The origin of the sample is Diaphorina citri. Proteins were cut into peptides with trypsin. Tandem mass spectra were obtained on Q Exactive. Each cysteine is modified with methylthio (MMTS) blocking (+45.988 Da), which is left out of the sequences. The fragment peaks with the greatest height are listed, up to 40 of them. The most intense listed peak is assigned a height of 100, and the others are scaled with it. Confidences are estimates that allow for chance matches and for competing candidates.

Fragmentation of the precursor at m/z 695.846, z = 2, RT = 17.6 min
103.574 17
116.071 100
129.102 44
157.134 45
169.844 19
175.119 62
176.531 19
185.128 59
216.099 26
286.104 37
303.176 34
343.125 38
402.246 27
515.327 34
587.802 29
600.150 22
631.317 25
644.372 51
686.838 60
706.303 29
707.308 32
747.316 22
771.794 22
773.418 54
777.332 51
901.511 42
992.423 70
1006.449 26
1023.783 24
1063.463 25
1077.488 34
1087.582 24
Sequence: [Acetyl]-SSSGEKEELVQR [99%]
Elemental formula: C56H95N17O24
Intensity explained: 45%
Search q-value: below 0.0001
Observed mass: 1389.677 Da
Stretches of unproven order: G4-E5
Peak labels: 175.12 [y(1)], 686.84 [parent-H2O++], 773.42 [y(6)], 644.37 [y(5)], 901.51 [y(7)], 343.13 [b(4)-H2O], 286.10 [b(3)-H2O], 515.33 [y(4)], 303.18 [y(2)], 587.80 [y(10)++], 402.25 [y(3)], 631.32 [y(11)++], 1087.58 [y(9)], 747.32 [b(7)]